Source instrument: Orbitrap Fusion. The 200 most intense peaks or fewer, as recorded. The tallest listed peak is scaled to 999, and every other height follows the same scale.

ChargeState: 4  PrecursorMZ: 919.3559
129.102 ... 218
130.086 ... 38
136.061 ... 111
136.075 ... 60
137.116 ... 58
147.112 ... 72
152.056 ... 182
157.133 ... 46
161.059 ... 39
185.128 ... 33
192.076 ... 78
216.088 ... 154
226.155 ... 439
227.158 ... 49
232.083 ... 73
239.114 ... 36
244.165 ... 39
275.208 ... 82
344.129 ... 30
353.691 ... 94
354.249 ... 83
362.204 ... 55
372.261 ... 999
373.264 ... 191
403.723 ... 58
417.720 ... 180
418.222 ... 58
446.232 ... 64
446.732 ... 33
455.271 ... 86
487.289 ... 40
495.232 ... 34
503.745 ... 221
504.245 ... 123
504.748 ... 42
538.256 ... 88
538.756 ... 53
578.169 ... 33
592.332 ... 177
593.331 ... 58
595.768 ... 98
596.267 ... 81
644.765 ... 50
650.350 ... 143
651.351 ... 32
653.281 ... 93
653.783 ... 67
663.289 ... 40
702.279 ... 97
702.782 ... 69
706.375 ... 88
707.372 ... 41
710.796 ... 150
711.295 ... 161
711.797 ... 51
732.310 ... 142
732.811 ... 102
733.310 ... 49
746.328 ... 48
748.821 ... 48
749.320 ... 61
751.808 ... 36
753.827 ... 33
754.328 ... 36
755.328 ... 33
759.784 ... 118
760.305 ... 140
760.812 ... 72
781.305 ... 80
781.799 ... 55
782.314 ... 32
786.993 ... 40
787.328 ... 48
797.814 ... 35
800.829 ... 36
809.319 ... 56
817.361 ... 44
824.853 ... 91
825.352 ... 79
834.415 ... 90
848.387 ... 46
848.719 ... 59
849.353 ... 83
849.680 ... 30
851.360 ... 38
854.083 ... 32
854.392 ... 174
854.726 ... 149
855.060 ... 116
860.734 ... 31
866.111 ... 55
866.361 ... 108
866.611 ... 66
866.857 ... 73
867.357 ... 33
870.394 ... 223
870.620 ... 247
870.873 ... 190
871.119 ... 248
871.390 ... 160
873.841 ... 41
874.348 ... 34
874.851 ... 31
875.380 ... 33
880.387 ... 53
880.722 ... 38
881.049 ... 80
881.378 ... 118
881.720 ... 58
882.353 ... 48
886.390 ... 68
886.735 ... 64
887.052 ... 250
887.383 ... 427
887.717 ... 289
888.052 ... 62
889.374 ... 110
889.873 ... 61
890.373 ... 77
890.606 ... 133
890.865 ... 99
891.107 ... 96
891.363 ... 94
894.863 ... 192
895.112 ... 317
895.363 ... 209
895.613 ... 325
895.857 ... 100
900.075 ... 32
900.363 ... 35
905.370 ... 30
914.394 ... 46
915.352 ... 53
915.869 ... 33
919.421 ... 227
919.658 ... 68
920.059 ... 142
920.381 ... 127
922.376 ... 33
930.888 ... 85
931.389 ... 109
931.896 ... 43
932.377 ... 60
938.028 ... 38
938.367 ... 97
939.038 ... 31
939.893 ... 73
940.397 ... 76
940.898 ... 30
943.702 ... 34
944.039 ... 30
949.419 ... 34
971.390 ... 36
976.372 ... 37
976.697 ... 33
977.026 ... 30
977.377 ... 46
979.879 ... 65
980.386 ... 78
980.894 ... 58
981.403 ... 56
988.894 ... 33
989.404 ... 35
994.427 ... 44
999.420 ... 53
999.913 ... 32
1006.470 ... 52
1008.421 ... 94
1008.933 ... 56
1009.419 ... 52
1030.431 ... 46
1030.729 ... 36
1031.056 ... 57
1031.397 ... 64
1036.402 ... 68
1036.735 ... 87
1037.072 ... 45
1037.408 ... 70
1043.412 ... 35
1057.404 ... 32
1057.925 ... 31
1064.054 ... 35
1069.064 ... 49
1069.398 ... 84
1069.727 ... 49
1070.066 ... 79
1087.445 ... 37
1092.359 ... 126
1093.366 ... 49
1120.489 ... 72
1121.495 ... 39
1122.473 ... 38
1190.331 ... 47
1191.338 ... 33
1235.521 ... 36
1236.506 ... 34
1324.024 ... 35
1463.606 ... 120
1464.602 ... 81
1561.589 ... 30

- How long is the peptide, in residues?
  Number of residues: 31.

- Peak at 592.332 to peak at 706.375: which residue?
  Observed difference: 114.043. Matching residue: asparagine (N). Residue mass: 114.043.

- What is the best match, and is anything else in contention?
  LANRHNQGDS[+79.9663]DDDVEETHPMDGNDS[+79.9663]DYDPKK 0.99

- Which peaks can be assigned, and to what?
  372.261 (y3), 226.155 (internal PK), 895.613 (precursor-H3PO4++++ iso3), 895.112 (precursor-H3PO4++++ iso1), 503.745 (b9++), 129.102 (y1-H2O), 895.363 (precursor-H3PO4++++ iso2), 894.863 (precursor-H3PO4++++), 373.264 (y3 iso1), 417.720 (b7++), 592.332 (b5), 711.295 (b13-H3PO4++ iso1), 710.796 (b13-H3PO4++), 650.350 (y5), 732.310 (y13-H3PO4++), 504.245 (internal YDPK), 1463.606 (y13-H3PO4), 759.784 (b13++), 889.374 (b16-H3PO4++), 732.811 (y13-H3PO4++ iso1), 890.865 (b16-H3PO4++ iso3), 595.768 (b11-H3PO4++), 938.367 (b16++), 353.691 (b6++), 1008.421 (b18-H3PO4++), 653.281 (b12-H3PO4++), 824.853 (b15-H3PO4++), 538.256 (b10-H3PO4++), 706.375 (b6), 455.271 (b4), 354.249 (y3-H2O), 275.208 (y2), 596.267 (b11-H3PO4++ iso1), 1464.602 (y13-H3PO4 iso1), 781.305 (y13++), 825.352 (b15-H3PO4++ iso1), 980.386 (b17-H2O++ iso1), 890.373 (b16-H3PO4++ iso2), 940.397 (b17-H3PO4++ iso1), 939.893 (b17-H3PO4++), 147.112 (y1), 1120.489 (y10-H3PO4), 653.783 (b12-H3PO4++ iso1), 979.879 (b17-H2O++), 446.232 (b8++), 889.873 (b16-H3PO4++ iso1), 136.075 (imm Y), 932.377 (y7), 418.222 (b7++ iso1), 593.331 (b5 iso1), 980.894 (b17-H2O++ iso2), 809.319 (b14++), 1008.933 (b18-H3PO4++ iso1), 981.403 (b17-H2O++ iso3), 781.799 (y13++ iso1), 915.352 (y7-NH3), 538.756 (b10-H3PO4++ iso1), 1009.419 (b18-H3PO4++ iso2), 711.797 (b13-H3PO4++ iso2), 227.158 (internal PK iso1), 733.310 (y13-H3PO4++ iso2), 157.133 (a2), 707.372 (b6 iso1), 873.841 (b15++), 487.289 (y4), 1121.495 (y10-H3PO4 iso1), 130.086 (y1-NH3), 851.360 (y15-H3PO4++), 1122.473 (b20-H3PO4++), 1087.445 (y19-H3PO4++), 239.114 (internal TH), 1235.521 (y11-H3PO4), 989.404 (b17++ iso1), 1236.506 (y11-H3PO4 iso1), 495.232 (b9-NH3++), 949.419 (y8-H3PO4), 874.348 (b15++ iso1), 446.732 (b8++ iso1), 988.894 (b17++), 185.128 (b2), 651.351 (y5 iso1), 782.314 (y13++ iso2), 874.851 (b15++ iso2), 940.898 (b17-H3PO4++ iso2), 344.129 (internal PMD), 1561.589 (y13)

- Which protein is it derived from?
  REST corepressor 3 (RCOR3, Q9P2K3), residues 147 to 177.

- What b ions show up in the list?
  b2, b4, b5, b6, b7, b8, b9, b13, b14, b15, b16 and b17.